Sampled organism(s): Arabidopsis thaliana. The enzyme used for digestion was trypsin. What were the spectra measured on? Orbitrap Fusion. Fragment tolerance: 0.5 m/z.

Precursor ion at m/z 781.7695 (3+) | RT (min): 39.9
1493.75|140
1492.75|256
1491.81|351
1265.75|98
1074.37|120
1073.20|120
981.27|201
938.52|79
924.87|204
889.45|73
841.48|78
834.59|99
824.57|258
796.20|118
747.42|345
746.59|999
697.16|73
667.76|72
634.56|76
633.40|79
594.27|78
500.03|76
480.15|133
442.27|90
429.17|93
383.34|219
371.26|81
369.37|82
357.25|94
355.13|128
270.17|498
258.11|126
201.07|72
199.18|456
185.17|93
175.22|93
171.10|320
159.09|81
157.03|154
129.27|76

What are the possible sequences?
VVAIIAEGVPESDTKQLIAYAR
Conf.: 0.99
Runners-up: none in contention

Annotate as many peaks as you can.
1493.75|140 unassigned
1492.75|256 y13 iso1
1491.81|351 y13
1265.75|98 y11
1074.37|120 unassigned
1073.20|120 y20²⁺
981.27|201 y18²⁺
938.52|79 unassigned
924.87|204 y17²⁺
889.45|73 y16²⁺
841.48|78 unassigned
834.59|99 y7 or b9-H2O
824.57|258 y15²⁺ or a9
796.20|118 y14²⁺
747.42|345 unassigned
746.59|999 y13²⁺
697.16|73 unassigned
667.76|72 unassigned
634.56|76 unassigned
633.40|79 y11²⁺
594.27|78 unassigned
500.03|76 unassigned
480.15|133 y4
442.27|90 unassigned
429.17|93 unassigned
383.34|219 b4
371.26|81 unassigned
369.37|82 unassigned
357.25|94 unassigned
355.13|128 unassigned
270.17|498 b3
258.11|126 unassigned
201.07|72 unassigned
199.18|456 b2
185.17|93 unassigned
175.22|93 y1
171.10|320 a2
159.09|81 unassigned
157.03|154 unassigned
129.27|76 unassigned

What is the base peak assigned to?
At m/z 746.59: y13²⁺, corresponding to the last 13 residues (PESDTKQLIAYAR), charge 2+.

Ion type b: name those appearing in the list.
b2, b3 and b4.

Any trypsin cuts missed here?
1 left uncut: after K15.

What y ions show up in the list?
y1, y4, y11, y13, y14, y16, y17, y18 and y20.